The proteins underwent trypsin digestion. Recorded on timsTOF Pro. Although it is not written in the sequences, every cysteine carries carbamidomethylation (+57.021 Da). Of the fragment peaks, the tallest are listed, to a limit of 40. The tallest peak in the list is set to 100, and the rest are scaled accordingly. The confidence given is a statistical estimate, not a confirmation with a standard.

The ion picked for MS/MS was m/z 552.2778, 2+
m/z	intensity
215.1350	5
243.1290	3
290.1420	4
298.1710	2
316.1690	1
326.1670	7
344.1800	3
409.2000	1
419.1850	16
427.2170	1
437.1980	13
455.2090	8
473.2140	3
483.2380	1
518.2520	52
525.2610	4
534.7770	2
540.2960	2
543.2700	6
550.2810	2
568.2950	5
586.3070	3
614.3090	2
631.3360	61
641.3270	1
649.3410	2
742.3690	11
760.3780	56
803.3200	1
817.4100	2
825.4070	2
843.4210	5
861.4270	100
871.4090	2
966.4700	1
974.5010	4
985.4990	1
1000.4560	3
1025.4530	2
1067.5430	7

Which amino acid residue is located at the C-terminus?
It is arginine (R).

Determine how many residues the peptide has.
9 residues.

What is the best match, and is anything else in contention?
ELTELVEDR
Confidence in the match: confident, 99%

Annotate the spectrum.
[(290.1420, "y2"), (419.1850, "y3"), (518.2520, "y4"), (631.3360, "y5"), (316.1690, "y5++"), (760.3780, "y6"), (861.4270, "y7"), (974.5010, "y8"), (243.1290, "b2"), (344.1800, "b3"), (473.2140, "b4"), (586.3070, "b5"), (614.3090, "y5-NH3"), (742.3690, "y6-H2O"), (843.4210, "y7-H2O"), (326.1670, "b3-H2O"), (455.2090, "b4-H2O"), (568.2950, "b5-H2O"), (215.1350, "a2"), (543.2700, "precursor-H2O++")]

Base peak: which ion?
m/z 861.4270 is labelled y7, which refers to the last 7 residues (TELVEDR), charge 1+.

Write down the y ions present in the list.
y2, y3, y4, y5, y6, y7 and y8.

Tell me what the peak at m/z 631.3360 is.
m/z 631.3360 represents y5, namely the last 5 residues (LVEDR), charge 1+.

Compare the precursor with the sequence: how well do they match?
Calculated m/z 552.2826 implies an error of -8.7 ppm.